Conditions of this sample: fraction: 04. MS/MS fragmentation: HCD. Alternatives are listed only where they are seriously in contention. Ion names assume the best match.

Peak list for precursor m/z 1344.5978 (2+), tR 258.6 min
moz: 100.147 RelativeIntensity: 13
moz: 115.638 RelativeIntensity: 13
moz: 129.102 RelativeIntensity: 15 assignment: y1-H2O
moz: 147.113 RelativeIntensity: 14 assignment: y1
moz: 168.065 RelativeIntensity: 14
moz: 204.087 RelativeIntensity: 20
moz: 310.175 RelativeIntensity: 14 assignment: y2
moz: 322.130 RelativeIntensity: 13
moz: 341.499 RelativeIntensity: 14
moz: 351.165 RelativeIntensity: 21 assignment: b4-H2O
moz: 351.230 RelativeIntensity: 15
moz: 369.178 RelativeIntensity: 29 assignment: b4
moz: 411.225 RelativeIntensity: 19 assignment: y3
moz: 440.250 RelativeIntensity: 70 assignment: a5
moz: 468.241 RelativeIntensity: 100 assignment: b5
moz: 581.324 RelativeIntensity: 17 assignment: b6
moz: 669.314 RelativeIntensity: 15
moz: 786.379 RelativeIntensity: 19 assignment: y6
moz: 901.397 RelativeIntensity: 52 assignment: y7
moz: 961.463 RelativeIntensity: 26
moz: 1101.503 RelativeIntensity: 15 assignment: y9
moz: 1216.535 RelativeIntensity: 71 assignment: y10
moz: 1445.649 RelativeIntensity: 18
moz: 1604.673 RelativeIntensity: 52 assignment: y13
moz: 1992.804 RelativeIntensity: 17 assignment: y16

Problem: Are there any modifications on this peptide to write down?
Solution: Yes. Modification(s): cyclisation to pyroglutamate on the N-terminus, carbamidomethylation on C9 and carbamidomethylation on C11.

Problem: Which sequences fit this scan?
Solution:
- [Gln->pyro-Glu]-QVTGVLDDC[Carbamidomethyl]LC[Carbamidomethyl]DIDSIDNFNTYK (99%)

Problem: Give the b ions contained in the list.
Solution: b4, b5 and b6.